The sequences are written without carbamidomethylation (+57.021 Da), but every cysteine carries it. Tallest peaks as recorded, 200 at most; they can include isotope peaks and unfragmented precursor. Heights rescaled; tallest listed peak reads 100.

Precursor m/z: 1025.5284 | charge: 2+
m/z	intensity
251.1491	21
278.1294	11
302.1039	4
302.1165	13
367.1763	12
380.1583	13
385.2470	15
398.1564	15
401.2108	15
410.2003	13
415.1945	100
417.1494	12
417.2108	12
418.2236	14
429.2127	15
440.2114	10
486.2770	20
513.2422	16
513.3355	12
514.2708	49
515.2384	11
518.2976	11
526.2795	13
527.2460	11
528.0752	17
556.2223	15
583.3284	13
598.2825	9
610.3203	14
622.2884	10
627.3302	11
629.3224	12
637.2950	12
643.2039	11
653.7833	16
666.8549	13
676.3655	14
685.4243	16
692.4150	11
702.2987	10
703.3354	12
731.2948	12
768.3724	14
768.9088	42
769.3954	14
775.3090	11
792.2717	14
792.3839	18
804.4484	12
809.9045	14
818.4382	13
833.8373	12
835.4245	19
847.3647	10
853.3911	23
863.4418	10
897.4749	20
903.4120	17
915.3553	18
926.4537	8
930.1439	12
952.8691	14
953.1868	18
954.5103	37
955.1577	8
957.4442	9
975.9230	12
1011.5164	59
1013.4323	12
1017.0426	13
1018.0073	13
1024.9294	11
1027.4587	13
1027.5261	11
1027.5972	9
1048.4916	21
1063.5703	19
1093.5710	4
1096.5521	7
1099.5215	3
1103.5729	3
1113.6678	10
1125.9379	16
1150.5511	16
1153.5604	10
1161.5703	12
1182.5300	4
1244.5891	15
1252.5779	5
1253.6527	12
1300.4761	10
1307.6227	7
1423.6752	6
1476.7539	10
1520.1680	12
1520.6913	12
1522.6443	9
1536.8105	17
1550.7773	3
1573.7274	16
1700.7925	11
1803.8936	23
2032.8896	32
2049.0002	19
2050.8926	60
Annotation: y9 at 897.47, y10 at 954.51, y11 at 1011.52, y13 at 1253.65, y13^2 at 627.33, y16 at 1536.81, y16^2 at 768.91, y17^2 at 818.44, b2 at 302.12, b3 at 415.19, b4 at 514.27, b8 at 926.45, b10 at 1096.55, precursor-NH3^2 at 1017.04
Matches:
#1 WDLVPVSELGGPDGATAPIR | very likely
Modified residues: none
Precursor error: -5.3 ppm
Explained intensity: 25%
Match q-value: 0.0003
Protein: Polypeptide N-acetylgalactosaminyltransferase 11 (Galnt11, Q921L8)
Protein's organism: Mus musculus
Neutral mass: 2049.042 Da
Order taken from the database: W1-D2, P5-S7, P12-R20

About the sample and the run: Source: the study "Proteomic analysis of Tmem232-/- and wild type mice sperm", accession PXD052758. In terms of species, the sample is from Mus musculus. Sample conditions: material: sperm from caudal epididymis; time: 8 weeks old; multiplexed genotypes: Tmem232 knockout and wild type. Enzymatic digestion was performed using trypsin. The mass spectrometer was timsTOF Pro. The peak lists were processed by MaxQuant, which moves fragments of known charge to their 1+ m/z.